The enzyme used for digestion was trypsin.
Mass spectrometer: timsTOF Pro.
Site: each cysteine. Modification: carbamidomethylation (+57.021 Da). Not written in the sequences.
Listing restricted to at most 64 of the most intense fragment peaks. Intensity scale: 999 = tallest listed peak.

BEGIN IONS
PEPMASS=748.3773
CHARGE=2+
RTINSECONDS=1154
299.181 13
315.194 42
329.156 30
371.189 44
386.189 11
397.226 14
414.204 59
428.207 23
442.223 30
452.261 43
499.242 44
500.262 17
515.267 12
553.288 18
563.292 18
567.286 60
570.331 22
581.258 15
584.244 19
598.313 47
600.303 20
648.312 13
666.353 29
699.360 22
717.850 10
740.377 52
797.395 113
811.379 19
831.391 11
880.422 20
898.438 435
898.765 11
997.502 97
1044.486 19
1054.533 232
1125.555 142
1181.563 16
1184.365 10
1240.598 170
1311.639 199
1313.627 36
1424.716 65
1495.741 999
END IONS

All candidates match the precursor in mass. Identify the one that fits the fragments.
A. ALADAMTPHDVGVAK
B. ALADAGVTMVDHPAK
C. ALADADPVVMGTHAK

Result: B, ALADAGVTMVDHPAK. b and y ions matched: 8 for A, 19 for B and 8 for C.

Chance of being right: 0.99
Annotated peaks:
- 452.261: y(4)
- 567.286: y(5)
- 666.353: y(6)
- 797.395: y(7)
- 898.438: y(8)
- 997.502: y(9)
- 1054.533: y(10)
- 1125.555: y(11)
- 563.292: y(11)++
- 1240.598: y(12)
- 1311.639: y(13)
- 1424.716: y(14)
- 371.189: b(4)
- 442.223: b(5)
- 499.242: b(6)
- 598.313: b(7)
- 699.360: b(8)
- 1044.486: b(11)
- 1181.563: b(12)
- 880.422: y(8)-H2O
- 1495.741: prec